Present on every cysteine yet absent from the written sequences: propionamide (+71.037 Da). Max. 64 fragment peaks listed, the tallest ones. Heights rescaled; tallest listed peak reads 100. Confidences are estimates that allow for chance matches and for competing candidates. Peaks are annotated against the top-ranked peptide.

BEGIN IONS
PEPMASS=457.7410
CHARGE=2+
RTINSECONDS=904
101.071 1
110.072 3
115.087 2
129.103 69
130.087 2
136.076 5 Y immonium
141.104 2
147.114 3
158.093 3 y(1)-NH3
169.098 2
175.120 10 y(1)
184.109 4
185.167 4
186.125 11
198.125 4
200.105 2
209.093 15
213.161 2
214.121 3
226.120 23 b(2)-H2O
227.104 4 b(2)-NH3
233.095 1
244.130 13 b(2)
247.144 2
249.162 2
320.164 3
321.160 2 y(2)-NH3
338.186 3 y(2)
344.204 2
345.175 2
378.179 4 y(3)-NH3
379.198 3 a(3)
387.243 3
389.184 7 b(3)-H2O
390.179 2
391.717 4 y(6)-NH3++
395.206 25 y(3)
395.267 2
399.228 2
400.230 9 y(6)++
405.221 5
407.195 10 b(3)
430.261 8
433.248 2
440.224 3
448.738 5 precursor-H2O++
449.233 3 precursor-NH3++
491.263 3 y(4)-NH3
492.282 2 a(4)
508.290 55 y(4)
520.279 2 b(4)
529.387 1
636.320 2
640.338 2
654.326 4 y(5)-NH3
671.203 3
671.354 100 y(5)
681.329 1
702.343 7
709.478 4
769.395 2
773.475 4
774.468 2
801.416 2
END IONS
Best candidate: DKYLGYR 0.99
PTMs: none; Bond coverage: 6 of 6; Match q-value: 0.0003; Source protein: Undecaprenyl-phosphate galactose phosphotransferase WbaP (wbaP, A0A6N7ITQ8); Position in protein: 169-175; Precursor neutral mass: 913.467 Da

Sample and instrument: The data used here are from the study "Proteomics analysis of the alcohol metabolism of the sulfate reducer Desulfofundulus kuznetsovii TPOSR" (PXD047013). Sample species: Desulfofundulus sp. TPOSR. Digest: trypsin. Peptides were fragmented with HCD and the spectra were recorded on Orbitrap Exploris 480.